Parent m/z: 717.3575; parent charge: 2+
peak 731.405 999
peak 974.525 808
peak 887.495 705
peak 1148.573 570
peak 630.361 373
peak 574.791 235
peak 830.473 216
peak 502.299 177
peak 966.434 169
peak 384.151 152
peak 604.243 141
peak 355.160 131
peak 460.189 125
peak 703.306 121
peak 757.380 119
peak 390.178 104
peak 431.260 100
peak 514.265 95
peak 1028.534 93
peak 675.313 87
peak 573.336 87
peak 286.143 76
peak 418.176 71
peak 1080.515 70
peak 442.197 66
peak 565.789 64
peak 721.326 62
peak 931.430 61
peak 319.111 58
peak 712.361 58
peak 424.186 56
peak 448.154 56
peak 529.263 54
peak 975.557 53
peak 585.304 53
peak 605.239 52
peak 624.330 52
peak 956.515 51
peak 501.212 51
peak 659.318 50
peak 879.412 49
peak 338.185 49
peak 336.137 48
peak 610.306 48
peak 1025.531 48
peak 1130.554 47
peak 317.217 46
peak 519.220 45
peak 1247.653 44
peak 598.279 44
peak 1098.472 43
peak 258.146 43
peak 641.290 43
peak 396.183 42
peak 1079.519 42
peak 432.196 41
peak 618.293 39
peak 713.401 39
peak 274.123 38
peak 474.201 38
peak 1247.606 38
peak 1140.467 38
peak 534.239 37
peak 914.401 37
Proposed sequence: DAVC[+71.0371]SGVTGAANVAK
Probability correct: 0.99
Molecular formula: C58H100N18O22S; Precursor mass error: +1.7 ppm; Bond coverage: 11 of 14; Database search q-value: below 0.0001; Source protein: Perilipin-4 (PLIN4, Q96Q06); Organism: Homo sapiens; Neutral mass: 1432.700 Da
Peak labels: 258.15 is a3 | 274.12 is int. VC[+71.0371] | 286.14 is b3 | 317.22 is y3 | 418.18 is int. VC[+71.0371]SG | 431.26 is y4 | 460.19 is b4 | 502.30 is y5 | 565.79 is y12-H2O^2 | 573.34 is y6 | 574.79 is y12^2 | 604.24 is b6 | 624.33 is y13^2 | 630.36 is y7 | 675.31 is a7 | 703.31 is b7 | 713.40 is y8-H2O | 731.41 is y8 | 830.47 is y9 | 887.50 is y10 | 914.40 is b10-H2O | 956.52 is y11-H2O | 974.53 is y11 | 1130.55 is y12-H2O | 1148.57 is y12 | 1247.65 is y13

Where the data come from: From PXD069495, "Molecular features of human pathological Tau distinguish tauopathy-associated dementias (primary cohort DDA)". Origin (species): Homo sapiens. The sample: material: cerebral cortex; clinical group: Alzheimer disease; extract: sarkosyl-insoluble fraction. Peptides were produced with trypsin as the protease. Spectra from timsTOF Pro.